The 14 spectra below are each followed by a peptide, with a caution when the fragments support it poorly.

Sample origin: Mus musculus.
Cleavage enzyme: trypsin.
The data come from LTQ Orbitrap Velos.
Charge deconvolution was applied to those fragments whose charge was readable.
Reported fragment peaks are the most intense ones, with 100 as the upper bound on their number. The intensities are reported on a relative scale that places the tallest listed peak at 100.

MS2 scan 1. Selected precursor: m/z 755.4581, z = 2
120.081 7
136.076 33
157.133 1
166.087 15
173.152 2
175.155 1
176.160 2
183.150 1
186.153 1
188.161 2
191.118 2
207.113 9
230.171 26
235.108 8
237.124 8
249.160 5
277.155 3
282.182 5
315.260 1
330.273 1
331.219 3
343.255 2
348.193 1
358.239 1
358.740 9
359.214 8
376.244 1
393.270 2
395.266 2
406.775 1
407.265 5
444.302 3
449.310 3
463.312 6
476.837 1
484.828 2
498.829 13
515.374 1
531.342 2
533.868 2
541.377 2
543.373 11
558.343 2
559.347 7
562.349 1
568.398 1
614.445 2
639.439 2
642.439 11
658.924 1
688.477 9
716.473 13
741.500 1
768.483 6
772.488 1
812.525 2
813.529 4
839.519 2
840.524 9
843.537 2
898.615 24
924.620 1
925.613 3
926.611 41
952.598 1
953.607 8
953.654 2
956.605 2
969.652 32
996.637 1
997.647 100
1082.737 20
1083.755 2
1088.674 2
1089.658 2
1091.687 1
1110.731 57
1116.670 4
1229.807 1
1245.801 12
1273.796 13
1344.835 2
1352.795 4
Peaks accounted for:
imm F	120.08
imm Y	136.08
y1	166.09
int(YA-CO)	207.11
cleaved tag	230.17
int(YA)	235.11
y2	237.12
int(LY-CO)	249.16
int(LY)	277.16
int(PLA)	282.18
a1	331.22
int(ALY)	348.19
b1	359.21
int(PLAL)	395.27
int(K[TMT6plex]PLA)	639.44
a2	688.48
b2	716.47
b3	813.53
a4	898.62
b4	926.61
a5	969.65
b5	997.65
a6	1082.74
b6	1110.73
a7	1245.80
b7	1273.80
b8	1344.84
Matches:
1. [TMT6plex]-EK[TMT6plex]PLALYAF (prob. 0.99)
Chemical formula: C68[13C]8H118N12[15N]2O17
Stretches of unproven order: none

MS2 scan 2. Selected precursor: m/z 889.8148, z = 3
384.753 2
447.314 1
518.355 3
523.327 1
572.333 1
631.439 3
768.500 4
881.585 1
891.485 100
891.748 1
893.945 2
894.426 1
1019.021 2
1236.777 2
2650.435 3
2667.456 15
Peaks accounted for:
y5++	384.75
y2	447.31
y3	518.36
b4	572.33
y4	631.44
y5	768.50
y6	881.59
b17++	1019.02
y10	1236.78
precursor	2667.46
Matches:
1. [TMT6plex]-GGIDINTC[Propionamide]NQN[Deamidated]GLNALHLAAK[TMT6plex] (prob. 0.65)
2. [TMT6plex]-GGIDINTC[Propionamide]N[Deamidated]QNGLNALHLAAK[TMT6plex] (prob. 0.10)
3. [TMT6plex]-GGIDIN[Deamidated]TC[Propionamide]NQNGLNALHLAAK[TMT6plex] (prob. 0.10)
4. other (prob. 0.15)
From protein: Ankyrin-2 (Ank2, Q8C8R3)
Position in protein: 53-73

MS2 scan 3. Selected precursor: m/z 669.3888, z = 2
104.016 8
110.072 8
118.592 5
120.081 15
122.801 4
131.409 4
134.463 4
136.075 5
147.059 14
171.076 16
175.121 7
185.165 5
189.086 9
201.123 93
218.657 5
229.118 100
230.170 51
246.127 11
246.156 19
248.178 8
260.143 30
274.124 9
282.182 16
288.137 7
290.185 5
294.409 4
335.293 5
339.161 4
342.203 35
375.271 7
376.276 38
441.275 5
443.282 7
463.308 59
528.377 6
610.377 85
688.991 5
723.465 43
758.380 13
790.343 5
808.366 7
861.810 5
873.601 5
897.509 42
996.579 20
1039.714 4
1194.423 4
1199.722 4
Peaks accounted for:
imm F	120.08
a2	201.12
b2	229.12
cleaved tag	230.17
int(VC[Propionamide]-CO)	246.13
int(C[Propionamide]L-CO)	260.14
int(VC[Propionamide])	274.12
int(C[Propionamide]L)	288.14
b3	342.20
y1	376.28
b4	441.28
y2	463.31
y3	610.38
y4	723.47
y5	897.51
y6	996.58
Matches:
1. DLIVC[Propionamide]LFSK[TMT6plex] (prob. 0.99)
Chemical formula: C59[13C]4H105N12[15N]O16S
From protein: Unconventional myosin-Id (Myo1d, Q5SYD0)
Position in protein: 926-934
Stretches of unproven order: D1-L2

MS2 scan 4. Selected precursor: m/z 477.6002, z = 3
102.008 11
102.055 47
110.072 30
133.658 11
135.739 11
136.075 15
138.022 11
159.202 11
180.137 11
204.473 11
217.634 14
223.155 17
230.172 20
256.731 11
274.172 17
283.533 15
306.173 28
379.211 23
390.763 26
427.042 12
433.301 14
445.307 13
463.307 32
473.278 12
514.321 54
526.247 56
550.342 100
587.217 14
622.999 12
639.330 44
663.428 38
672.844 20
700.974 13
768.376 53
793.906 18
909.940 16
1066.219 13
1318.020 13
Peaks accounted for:
imm E	102.06
imm H	110.07
a2	223.16
cleaved tag	230.17
b3	379.21
y2	463.31
b4	526.25
y3	550.34
b5	639.33
y4	663.43
b6	768.38
Matches:
1. LHQM[Oxidation]IELSSK[TMT6plex] (prob. 0.99)
Chemical formula: C59[13C]4H108N15[15N]O19S
From protein: Heat shock 70 kDa protein 12A (Hspa12a, Q8K0U4)
Position in protein: 251-260
Stretches of unproven order: L1-Q3, S9-K10

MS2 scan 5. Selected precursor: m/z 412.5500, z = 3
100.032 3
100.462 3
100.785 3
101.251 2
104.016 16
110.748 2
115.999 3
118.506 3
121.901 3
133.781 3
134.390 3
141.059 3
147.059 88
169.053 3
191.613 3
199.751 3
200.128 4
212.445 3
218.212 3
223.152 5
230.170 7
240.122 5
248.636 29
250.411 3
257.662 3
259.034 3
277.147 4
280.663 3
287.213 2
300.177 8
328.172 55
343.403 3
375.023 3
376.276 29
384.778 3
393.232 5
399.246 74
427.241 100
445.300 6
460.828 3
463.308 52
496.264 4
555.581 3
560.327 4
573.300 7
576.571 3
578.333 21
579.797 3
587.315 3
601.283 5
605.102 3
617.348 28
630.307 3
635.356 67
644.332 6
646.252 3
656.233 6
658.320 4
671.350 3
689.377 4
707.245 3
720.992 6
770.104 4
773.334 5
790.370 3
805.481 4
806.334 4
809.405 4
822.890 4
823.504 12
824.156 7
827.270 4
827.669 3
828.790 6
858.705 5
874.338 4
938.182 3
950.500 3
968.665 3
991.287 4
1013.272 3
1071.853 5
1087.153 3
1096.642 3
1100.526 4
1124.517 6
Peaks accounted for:
y2-H2O++	223.15
cleaved tag	230.17
y3-H2O++	280.66
a3	300.18
b3	328.17
y1	376.28
a4	399.25
b4	427.24
y2-H2O	445.30
y2	463.31
y3-H2O	560.33
y3	578.33
b5	601.28
y4-H2O	617.35
y4	635.36
b7	773.33
y5	809.41
Matches:
1. RGNVC[Propionamide]GDSK[TMT6plex] (prob. 0.99)
Chemical formula: C46[13C]4H87N16[15N]O17S
From protein: Elongation factor 1-alpha 2 (Eef1a2, P62631)
Position in protein: 322-330
Stretches of unproven order: R1-N3

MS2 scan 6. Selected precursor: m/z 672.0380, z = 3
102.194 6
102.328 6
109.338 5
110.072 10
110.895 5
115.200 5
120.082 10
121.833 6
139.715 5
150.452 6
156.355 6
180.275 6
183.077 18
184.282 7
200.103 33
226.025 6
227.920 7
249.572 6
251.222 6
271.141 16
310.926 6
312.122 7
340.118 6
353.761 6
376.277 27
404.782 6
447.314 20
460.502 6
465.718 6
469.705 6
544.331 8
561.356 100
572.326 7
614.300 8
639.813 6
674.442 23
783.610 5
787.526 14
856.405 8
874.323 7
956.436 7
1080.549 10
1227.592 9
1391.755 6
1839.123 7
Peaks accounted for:
imm H	110.07
imm F	120.08
b2-NH3	183.08
b2	200.10
b3	271.14
y1	376.28
y2	447.31
y3-NH3	544.33
y3	561.36
b11++	614.30
y4	674.44
y5	787.53
b10	1080.55
b11	1227.59
Matches:
1. AQATPDHVLFM[Oxidation]LLNAK[TMT6plex] (prob. 0.98)
Chemical formula: C88[13C]4H149N22[15N]O25S
From protein: Disco-interacting protein 2 homolog B (Dip2b, Q3UH60)
Position in protein: 997-1012
Stretches of unproven order: A1-Q2, T4-F10

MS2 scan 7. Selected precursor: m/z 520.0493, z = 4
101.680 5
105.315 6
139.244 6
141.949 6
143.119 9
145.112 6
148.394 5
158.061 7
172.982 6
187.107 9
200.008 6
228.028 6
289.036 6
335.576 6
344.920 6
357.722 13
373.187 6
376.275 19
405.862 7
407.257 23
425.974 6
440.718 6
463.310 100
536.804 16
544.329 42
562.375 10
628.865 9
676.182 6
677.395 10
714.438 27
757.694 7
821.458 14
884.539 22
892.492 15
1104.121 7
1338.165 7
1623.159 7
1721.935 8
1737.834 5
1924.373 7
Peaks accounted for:
int(VS)	187.11
b5++	357.72
y1	376.28
b6++	407.26
y2	463.31
b9++	536.80
b3	544.33
y3	562.38
b11++	628.87
y4	677.40
b5	714.44
y6	821.46
b7	884.54
y7	892.49
Matches:
1. K[TMT6plex]ADIGVAMGIAGSDVSK[TMT6plex] (prob. 0.55)
2. [TMT6plex]-KADIGVAMGIAGSDVSK[TMT6plex] (prob. 0.40)
Localization is not certain.
From protein: Sodium/potassium-transporting ATPase subunit alpha-3 (Atp1a3, Q6PIC6)
Position in protein: 717-733

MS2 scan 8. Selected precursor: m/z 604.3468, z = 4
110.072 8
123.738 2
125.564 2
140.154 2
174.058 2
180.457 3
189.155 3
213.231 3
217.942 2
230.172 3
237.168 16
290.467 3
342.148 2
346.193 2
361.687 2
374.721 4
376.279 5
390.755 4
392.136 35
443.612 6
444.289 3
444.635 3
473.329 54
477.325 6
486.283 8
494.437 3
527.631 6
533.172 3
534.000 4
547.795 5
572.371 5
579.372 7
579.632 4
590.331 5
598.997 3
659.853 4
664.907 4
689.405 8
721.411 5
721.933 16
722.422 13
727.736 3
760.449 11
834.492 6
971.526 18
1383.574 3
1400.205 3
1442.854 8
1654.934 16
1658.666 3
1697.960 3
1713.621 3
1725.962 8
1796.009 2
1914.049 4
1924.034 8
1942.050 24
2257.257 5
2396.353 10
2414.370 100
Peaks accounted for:
imm H	110.07
cleaved tag	230.17
y2++	237.17
y1	376.28
b7+++	443.61
y2	473.33
b6++	486.28
y10+++	527.63
b7++	664.91
y4	689.41
b4	721.41
b8++	721.93
y9++	722.42
y5	760.45
b5	834.49
b13++	971.53
b8	1442.85
b10	1654.93
b11	1725.96
b12-NH3	1796.01
a13	1914.05
b13-H2O	1924.03
b13	1942.05
precursor	2414.37
Matches:
1. [TMT6plex]-YQLSIHK[TMT6plex]NPN[Deamidated]ASEPK[TMT6plex] (prob. 0.98)
Chemical formula: C100[13C]12H179N24[15N]3O31
From protein: Sodium/potassium-transporting ATPase subunit alpha-1 (Atp1a1, Q8VDN2)
Position in protein: 488-502
Stretches of unproven order: Y1-S4, P9-N10, S12-E13

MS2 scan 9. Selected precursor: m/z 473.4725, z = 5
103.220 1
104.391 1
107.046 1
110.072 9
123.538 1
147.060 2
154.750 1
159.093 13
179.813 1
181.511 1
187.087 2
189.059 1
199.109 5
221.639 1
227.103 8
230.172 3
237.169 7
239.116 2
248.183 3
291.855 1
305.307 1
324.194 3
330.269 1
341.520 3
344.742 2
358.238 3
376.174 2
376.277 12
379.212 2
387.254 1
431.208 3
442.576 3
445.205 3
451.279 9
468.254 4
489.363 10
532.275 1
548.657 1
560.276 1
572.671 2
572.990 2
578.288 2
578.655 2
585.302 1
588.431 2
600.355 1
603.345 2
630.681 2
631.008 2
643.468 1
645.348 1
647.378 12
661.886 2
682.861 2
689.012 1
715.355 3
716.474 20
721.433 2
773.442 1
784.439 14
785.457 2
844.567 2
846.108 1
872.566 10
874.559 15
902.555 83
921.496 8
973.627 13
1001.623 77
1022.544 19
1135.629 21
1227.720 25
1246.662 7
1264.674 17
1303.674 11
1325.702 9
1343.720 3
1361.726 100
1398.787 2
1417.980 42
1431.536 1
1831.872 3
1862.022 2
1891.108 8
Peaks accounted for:
imm H	110.07
imm W	159.09
int(PE-CO)	199.11
int(PE)	227.10
cleaved tag	230.17
y2++	237.17
int(TH)	239.12
y3++	324.19
y6+++	341.52
int(THH)	376.17
y1	376.28
y7+++	379.21
b11+++	630.68
y3	647.38
int(PEITHH)	715.36
b2	716.47
b8++	721.43
y4	784.44
a3	874.56
b3	902.56
y5	921.50
a4	973.63
b4	1001.62
y6	1022.54
y7	1135.63
b6	1227.72
y8-H2O	1246.66
y8	1264.67
y9-H2O	1343.72
y9	1361.73
Matches:
1. [TMT6plex]-EK[TMT6plex]WVPEITHHC[Propionamide]PK[TMT6plex] as its M+1 isotope (prob. 0.99)
Chemical formula: C100[13C]12H175N24[15N]3O26S
From protein: Cell division control protein 42 homolog (Cdc42, P60766)
Position in protein: 95-107
Stretches of unproven order: E1-K2

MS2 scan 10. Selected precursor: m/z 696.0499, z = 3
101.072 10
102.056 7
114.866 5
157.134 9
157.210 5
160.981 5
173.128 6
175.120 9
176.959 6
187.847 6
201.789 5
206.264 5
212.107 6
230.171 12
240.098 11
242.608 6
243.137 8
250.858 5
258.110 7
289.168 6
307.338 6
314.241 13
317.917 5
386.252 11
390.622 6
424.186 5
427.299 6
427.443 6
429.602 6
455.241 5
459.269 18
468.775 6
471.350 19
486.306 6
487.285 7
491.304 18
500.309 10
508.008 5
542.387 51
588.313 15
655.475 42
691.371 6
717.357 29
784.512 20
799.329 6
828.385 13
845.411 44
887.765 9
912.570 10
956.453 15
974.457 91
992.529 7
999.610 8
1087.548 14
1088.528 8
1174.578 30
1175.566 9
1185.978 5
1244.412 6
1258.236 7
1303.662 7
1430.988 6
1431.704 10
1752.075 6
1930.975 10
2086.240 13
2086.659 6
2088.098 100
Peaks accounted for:
imm Q	101.07
imm E	102.06
y1	175.12
cleaved tag	230.17
int(EQ-H2O)	240.10
int(IE)	243.14
int(EQ)	258.11
y2	289.17
y4	459.27
b2	471.35
b7-H2O++	491.30
b7++	500.31
b3	542.39
y5	588.31
b4	655.48
y6	717.36
b5	784.51
y7-NH3	828.39
y7	845.41
b6	912.57
y8-H2O	956.45
y8	974.46
b7	999.61
y9	1087.55
y10	1174.58
Matches:
1. LK[TMT6plex]AIEQSIEQEEGLNR (prob. 0.99)
Chemical formula: C86[13C]4H153N24[15N]O31
From protein: Syntaxin-1B (Stx1b, P61264)
Position in protein: 92-107
Stretches of unproven order: L1-K2, G13-L14

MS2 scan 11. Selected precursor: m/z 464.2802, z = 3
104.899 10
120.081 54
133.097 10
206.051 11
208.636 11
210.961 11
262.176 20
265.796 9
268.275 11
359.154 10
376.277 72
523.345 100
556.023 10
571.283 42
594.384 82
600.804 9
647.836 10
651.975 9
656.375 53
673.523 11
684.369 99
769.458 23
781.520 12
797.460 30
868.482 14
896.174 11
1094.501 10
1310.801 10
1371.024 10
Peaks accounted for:
imm F	120.08
y2++	262.18
y1	376.28
y2	523.35
b5	571.28
y3	594.38
a6	656.38
b6	684.37
a7	769.46
b7	797.46
b8	868.48
Matches:
1. DRLEGLLAFK[TMT6plex] (prob. 0.99)
Chemical formula: C61[13C]4H108N15[15N]O17
From protein: Methylglutaconyl-CoA hydratase, mitochondrial (Auh, Q9JLZ3)
Position in protein: 295-304
Stretches of unproven order: D1-G5

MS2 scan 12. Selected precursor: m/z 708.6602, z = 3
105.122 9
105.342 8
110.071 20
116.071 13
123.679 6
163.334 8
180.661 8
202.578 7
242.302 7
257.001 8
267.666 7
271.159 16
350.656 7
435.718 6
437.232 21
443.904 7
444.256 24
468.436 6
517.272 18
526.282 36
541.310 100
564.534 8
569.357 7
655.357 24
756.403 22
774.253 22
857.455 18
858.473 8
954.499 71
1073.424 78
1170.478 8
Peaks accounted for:
imm H	110.07
y5++	271.16
b3	437.23
y4	444.26
y10-H2O++	517.27
y10++	526.28
y5	541.31
y6	655.36
y7	756.40
y8	857.46
y9	954.50
b8	1073.42
b9	1170.48
Matches:
1. WLHC[Propionamide]MTDDPPTTNPPTAR (prob. 0.90)
Chemical formula: C91H138N26O29S2
From protein: NADH dehydrogenase [ubiquinone] 1 alpha subcomplex subunit 12 (Ndufa12, Q7TMF3)
Position in protein: 89-106
Stretches of unproven order: W1-H3, C4-D8, P15-R18

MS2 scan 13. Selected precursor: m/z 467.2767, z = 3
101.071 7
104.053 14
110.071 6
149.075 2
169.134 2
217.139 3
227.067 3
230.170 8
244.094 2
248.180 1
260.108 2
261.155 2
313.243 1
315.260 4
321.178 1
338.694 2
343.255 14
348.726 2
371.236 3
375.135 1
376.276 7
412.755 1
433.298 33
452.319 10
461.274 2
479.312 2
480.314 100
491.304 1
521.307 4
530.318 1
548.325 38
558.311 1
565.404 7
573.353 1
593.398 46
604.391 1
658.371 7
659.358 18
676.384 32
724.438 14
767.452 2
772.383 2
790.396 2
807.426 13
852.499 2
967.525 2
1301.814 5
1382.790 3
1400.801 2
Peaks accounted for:
imm Q	101.07
imm M	104.05
imm H	110.07
cleaved tag	230.17
int(QN[Deamidated])	244.09
int(MQ)	260.11
a1	315.26
y4++	338.69
b1	343.26
int(MQN[Deamidated])	375.14
y1	376.28
y2	433.30
a2	452.32
precursor-H2O+++	461.27
b2	480.31
y3-H2O	530.32
y3	548.33
a3	565.40
b3	593.40
y4-H2O	658.37
y4-NH3	659.36
y4	676.38
b4	724.44
y5-NH3	790.40
y5	807.43
b5	852.50
b6	967.53
Matches:
1. [TMT6plex]-IHLMQN[Deamidated]GK[TMT6plex] (prob. 0.99)
Chemical formula: C56[13C]8H108N14[15N]2O16S
Stretches of unproven order: none

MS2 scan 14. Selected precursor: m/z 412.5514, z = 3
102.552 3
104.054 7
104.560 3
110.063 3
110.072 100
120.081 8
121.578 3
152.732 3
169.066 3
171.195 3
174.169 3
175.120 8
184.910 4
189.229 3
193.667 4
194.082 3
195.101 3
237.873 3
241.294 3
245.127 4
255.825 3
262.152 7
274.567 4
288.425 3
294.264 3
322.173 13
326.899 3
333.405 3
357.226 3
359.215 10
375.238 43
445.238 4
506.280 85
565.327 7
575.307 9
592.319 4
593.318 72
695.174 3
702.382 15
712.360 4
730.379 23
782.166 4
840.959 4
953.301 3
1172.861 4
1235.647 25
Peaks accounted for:
imm M	104.05
imm H	110.07
imm F	120.08
y1	175.12
y2-NH3	245.13
y2	262.15
y5++	322.17
y3-H2O	357.23
b1	359.22
y3	375.24
b2	506.28
a3	565.33
b3-H2O	575.31
b3	593.32
a4	702.38
b4-H2O	712.36
b4	730.38
precursor	1235.65
Matches:
1. [TMT6plex]-EFSHMLSR (prob. 0.99)
Chemical formula: C51[13C]4H87N14[15N]O15S
From protein: Contactin-associated protein 1 (Cntnap1, O54991)
Position in protein: 1024-1031
Stretches of unproven order: none